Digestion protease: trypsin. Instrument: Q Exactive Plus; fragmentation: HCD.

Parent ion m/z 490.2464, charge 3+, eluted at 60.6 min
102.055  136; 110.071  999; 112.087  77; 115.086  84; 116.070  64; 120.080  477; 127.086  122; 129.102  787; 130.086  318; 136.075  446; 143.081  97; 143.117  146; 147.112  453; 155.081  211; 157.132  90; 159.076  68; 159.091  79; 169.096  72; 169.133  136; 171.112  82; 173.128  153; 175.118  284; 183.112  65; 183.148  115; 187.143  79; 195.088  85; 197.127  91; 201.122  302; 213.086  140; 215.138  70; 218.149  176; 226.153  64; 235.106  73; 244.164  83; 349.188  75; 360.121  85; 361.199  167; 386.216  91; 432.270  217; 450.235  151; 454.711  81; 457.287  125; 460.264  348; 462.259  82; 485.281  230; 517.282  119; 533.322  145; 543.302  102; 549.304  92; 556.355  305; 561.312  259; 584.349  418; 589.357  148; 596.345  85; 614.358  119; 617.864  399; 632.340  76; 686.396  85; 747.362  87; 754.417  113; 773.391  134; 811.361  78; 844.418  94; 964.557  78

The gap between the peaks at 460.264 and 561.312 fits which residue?
The peaks are 101.048 apart, matching threonine (T) with residue mass 101.048.

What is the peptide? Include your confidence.
RFGVTPDM[Oxidation]VTMAK (prob. 99%)

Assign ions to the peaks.
R-NH3 immonium at 112.087, F immonium at 120.080, y1-H2O at 129.102, y1-NH3 at 130.086, y1 at 147.112, y2-NH3 at 201.122, y2 at 218.149, y3 at 349.188, internal-PDM[Oxidation] at 360.121, b3 at 361.199, a4 at 432.270, y4 at 450.235, y8++ at 454.711, b4 at 460.264, b5-H2O at 543.302, y5 at 549.304, b5 at 561.312, y6-CH4SO at 632.340, y7-CH4SO at 747.362, b7 at 773.391, y7 at 811.361, y8-CH4SO at 844.418

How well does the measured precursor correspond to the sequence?
The calculated value is m/z 490.2477, and the resulting error is -2.7 ppm.